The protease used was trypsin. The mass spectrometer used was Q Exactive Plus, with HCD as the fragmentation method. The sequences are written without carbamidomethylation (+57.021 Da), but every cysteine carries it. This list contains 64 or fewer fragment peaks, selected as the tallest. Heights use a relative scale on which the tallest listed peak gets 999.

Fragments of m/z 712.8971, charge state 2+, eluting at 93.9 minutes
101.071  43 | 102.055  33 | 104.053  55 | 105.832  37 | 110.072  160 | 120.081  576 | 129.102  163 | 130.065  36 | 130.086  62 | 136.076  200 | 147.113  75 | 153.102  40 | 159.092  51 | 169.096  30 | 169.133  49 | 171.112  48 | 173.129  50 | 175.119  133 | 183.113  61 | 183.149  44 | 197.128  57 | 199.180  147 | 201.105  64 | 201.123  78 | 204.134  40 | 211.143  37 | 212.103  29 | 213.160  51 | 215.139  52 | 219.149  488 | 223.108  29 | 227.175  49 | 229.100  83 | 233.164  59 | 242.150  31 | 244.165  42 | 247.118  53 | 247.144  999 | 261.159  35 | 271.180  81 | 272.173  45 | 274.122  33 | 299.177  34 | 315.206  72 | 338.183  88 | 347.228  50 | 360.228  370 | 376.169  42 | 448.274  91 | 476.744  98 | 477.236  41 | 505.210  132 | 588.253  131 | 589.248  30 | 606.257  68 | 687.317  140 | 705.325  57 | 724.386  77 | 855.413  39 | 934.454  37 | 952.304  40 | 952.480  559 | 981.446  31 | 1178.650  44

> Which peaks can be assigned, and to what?
ion	m/z
y1 +K	147.11
y3 +VT	347.23
y4 +T	448.27
y6 +FE	724.39
y8 +PM	952.48
y8^2+	476.74
y10 +LI	1178.65
b2 +FV	247.14
b3 +L	360.23
y1-H2O	129.10
y1-NH3	130.09
a2	219.15
internal TV-CO	173.13
internal TV-H2O	183.11
internal IP-CO	183.15
internal LI-CO	199.18
internal PM-CO	201.11
internal TV	201.12
internal IP	211.14
internal VL	213.16
internal LI	227.18
internal PM	229.10
internal PMF	376.17
internal FETV	477.24
internal PMFE	505.21
internal PMFET	606.26
internal PMFETV	705.33
immonium E	102.06
immonium M	104.05
immonium F	120.08

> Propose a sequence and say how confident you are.
1) FVLIPMFETVTK | 0.99

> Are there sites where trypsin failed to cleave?
Zero.

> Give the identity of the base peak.
It is b2 at m/z 247.144: the first 2 residues (FV), charge 1+.

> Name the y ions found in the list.
y1, y3, y4, y6, y8 and y10.

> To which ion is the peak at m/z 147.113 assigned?
The peak at m/z 147.113 belongs to y1, i.e. the last residue (K), charge 1+.